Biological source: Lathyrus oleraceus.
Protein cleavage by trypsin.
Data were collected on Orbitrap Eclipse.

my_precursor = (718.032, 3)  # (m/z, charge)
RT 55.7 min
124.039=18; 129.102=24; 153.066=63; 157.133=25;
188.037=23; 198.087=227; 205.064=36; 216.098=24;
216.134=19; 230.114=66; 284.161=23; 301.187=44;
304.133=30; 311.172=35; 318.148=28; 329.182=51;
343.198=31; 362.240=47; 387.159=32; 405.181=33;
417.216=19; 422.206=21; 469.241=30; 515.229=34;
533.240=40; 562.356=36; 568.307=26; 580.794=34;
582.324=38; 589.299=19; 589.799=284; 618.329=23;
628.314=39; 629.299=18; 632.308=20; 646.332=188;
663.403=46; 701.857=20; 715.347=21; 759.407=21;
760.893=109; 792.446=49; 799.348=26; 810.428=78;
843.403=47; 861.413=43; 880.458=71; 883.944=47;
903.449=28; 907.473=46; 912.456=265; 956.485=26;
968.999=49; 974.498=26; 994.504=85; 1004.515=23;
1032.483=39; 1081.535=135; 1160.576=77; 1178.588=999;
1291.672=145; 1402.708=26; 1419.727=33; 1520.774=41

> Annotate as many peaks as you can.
[(362.24, "y3 +SKK"), (562.36, "y5 +SI"), (663.40, "y6 +T"), (792.45, "y7 +E"), (907.47, "y8 +D"), (994.50, "y9 +S"), (1081.54, "y10 +S"), (1178.59, "y11 +P"), (589.80, "y11^2"), (1291.67, "y12 +L"), (1419.73, "y13 +Q"), (1520.77, "y14 +T"), (760.89, "y14^2"), (810.43, "y15^2 +V"), (883.94, "y16^2 +M[+15.9949]"), (912.46, "y17^2 +G"), (969.00, "y18^2 +L"), (646.33, "y18^3"), (1004.52, "y19^2 +A"), (216.10, "b3 +GSA"), (329.18, "b4 +L"), (533.24, "b6 +GM[+15.9949]"), (632.31, "b7 +V"), (861.41, "b9 +TQ"), (974.50, "b10 +L"), (129.10, "y1-H2O"), (1160.58, "y11-H2O"), (580.79, "y11-H2O^2"), (1402.71, "y13-NH3"), (701.86, "y13-NH3^2"), (880.46, "y17-CH4SO^2"), (903.45, "y17-H2O^2"), (198.09, "b3-H2O"), (311.17, "b4-H2O"), (469.24, "b6-CH4SO"), (515.23, "b6-H2O"), (568.31, "b7-CH4SO"), (715.35, "b8-H2O"), (843.40, "b9-H2O"), (956.49, "b10-H2O"), (301.19, "a4"), (205.06, "internal GM[+15.9949]"), (216.13, "internal SK"), (230.11, "internal TQ"), (304.13, "internal GM[+15.9949]V"), (318.15, "internal LGM[+15.9949]"), (343.20, "internal TQL"), (405.18, "internal GM[+15.9949]VT"), (417.22, "internal LGM[+15.9949]V")]

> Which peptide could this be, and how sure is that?
GSALGM[+15.9949]VTQLPSSDETSISKK
Certainty: secure, 99%